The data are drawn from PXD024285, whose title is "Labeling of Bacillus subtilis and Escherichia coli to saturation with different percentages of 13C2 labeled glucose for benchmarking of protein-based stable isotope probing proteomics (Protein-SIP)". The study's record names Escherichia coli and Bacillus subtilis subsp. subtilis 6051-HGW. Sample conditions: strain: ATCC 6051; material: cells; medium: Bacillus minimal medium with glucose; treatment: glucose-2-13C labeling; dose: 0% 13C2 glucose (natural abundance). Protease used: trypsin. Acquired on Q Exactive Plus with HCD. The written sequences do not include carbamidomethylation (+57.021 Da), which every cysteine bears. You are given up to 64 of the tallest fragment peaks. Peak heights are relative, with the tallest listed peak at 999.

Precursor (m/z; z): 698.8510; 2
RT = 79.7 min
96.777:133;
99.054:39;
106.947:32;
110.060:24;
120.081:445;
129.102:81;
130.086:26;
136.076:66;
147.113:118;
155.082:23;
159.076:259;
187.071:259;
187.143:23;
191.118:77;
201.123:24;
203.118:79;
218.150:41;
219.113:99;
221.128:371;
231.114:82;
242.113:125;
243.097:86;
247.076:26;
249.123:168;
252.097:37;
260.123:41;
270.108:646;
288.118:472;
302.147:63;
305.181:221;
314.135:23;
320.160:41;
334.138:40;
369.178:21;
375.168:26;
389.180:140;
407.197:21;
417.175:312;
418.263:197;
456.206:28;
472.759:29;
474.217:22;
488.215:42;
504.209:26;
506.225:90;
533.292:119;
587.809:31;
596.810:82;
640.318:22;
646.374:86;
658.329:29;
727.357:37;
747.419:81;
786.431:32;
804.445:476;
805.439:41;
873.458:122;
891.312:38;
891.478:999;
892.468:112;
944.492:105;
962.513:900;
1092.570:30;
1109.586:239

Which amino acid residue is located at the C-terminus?
Lysine, K.

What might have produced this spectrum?
DATFASGTLDLSAK [99%]

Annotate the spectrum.
  147.11 y1
  218.15 y2
  305.18 y3
  418.26 y4
  533.29 y5
  646.37 y6
  747.42 y7
  804.45 y8
  891.48 y9
  962.51 y10
  1109.59 y11
  187.07 b2
  288.12 b3
  506.23 b5
  129.10 y1-H2O
  130.09 y1-NH3
  201.12 y2-NH3
  786.43 y8-H2O
  873.46 y9-H2O
  472.76 y10-H2O++
  596.81 y12-H2O++
  270.11 b3-H2O
  417.18 b4-H2O
  488.22 b5-H2O
  159.08 a2
  260.12 a3
  191.12 internal FA-CO
  219.11 internal FA
  221.13 internal TF-CO
  231.11 internal TF-H2O
  249.12 internal TF
  302.15 internal ATF-H2O
  320.16 internal ATF
  120.08 immonium F

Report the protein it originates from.
Major biofilm matrix component (tasA, P54507, Bacillus subtilis), residues 36 to 49.